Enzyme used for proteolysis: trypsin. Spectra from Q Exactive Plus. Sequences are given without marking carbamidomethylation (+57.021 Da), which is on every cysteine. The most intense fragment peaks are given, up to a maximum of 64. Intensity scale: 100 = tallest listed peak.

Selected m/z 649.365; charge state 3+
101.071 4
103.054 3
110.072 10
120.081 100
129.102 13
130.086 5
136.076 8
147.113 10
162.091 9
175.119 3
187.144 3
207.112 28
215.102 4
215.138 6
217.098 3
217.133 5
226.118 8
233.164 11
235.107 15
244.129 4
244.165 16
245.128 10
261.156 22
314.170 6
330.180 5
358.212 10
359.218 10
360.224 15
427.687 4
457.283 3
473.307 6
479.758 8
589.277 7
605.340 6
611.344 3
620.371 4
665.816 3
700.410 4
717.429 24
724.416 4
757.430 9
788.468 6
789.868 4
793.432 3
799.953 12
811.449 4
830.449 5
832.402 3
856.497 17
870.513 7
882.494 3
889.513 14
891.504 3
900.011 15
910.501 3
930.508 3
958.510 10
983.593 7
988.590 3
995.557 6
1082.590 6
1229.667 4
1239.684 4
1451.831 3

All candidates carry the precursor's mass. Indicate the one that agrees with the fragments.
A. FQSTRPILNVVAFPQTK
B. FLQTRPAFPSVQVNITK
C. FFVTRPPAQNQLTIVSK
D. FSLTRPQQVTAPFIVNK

The answer is D, FSLTRPQQVTAPFIVNK.

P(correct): 99%
What each peak is:
- 120.081: F immonium
- 207.112: a2
- 717.429: y6
- 261.156: y2
- 856.497: y15++
- 900.011: y16++
- 360.224: y3
- 235.107: b2
- 889.513: y8
- 129.102: y1-H2O
- 799.953: y14++
- 245.128: int. PF
- 359.218: y6++
- 147.113: y1
- 358.212: int. PFI
- 958.510: b8
- 479.758: b8++
- 226.118: int. PQ
- 788.468: y7
- 473.307: y4
- 215.138: int. LT
- 605.340: b5
- 217.133: int. PF-CO
- 130.086: y1-NH3
- 830.449: b7
- 330.180: b3-H2O
- 244.129: y2-NH3
- 620.371: y5
- 1229.667: b11
- 101.071: Q immonium
- 217.098: b2-H2O
- 457.283: int. PFIV
- 988.590: y9
- 930.508: a8
- 187.144: int. LT-CO